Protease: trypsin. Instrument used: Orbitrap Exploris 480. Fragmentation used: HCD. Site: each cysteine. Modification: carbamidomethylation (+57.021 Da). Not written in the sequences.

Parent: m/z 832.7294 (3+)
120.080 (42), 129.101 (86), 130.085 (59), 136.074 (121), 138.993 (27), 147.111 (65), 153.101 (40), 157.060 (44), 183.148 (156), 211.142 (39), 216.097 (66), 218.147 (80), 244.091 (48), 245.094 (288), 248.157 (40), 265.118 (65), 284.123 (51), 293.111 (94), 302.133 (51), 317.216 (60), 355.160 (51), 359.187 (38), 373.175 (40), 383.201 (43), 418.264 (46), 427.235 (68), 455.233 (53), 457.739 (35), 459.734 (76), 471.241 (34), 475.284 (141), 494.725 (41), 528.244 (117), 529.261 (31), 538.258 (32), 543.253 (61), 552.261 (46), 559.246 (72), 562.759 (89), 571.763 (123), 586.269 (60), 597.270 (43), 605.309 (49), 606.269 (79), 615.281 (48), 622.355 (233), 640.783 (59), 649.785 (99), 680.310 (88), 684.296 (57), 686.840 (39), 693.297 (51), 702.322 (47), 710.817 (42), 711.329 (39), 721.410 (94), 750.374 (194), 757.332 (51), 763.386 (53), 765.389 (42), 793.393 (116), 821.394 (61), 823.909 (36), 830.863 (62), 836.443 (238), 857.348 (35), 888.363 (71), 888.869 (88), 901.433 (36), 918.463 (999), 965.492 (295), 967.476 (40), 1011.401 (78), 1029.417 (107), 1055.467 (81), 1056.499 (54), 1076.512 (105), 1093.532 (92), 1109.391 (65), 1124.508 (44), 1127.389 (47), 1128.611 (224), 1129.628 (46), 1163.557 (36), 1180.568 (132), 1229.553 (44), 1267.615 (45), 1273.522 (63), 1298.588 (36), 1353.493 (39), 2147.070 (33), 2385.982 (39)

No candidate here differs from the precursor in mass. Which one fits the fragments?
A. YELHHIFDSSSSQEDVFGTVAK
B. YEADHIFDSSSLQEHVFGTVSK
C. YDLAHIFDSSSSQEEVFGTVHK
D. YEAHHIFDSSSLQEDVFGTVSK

Answer A: YELHHIFDSSSSQEDVFGTVAK. Count of matched b and y ions: 23 for A, 2 for B, 1 for C and 2 for D.

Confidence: 99%
Explained peaks: F immonium (120.080), y1-H2O (129.101), y1-NH3 (130.085), Y immonium (136.074), y1 (147.111), SQ internal (216.097), y2 (218.147), a2 (265.118), b2 (293.111), y3 (317.216), y4 (418.264), y5 (475.284), b8 2+ (528.244), b4 (543.253), b9-H2O 2+ (562.759), b9 2+ (571.763), b10-H2O 2+ (606.269), b10 2+ (615.281), y6 (622.355), b11-H2O 2+ (649.785), b5 (680.310), b12-H2O 2+ (693.297), b12 2+ (702.322), y7 (721.410), b13-H2O 2+ (757.332), b6 (793.393), b14 2+ (830.863), y8 (836.443), b15 2+ (888.363), b15 2+ iso1 (888.869), y9 (965.492), b8 (1055.467), y10-NH3 (1076.512), y10 (1093.532), b9-H2O (1124.508), y11-NH3 (1163.557), y11 (1180.568), b10 (1229.553), y12 (1267.615), b11-H2O (1298.588)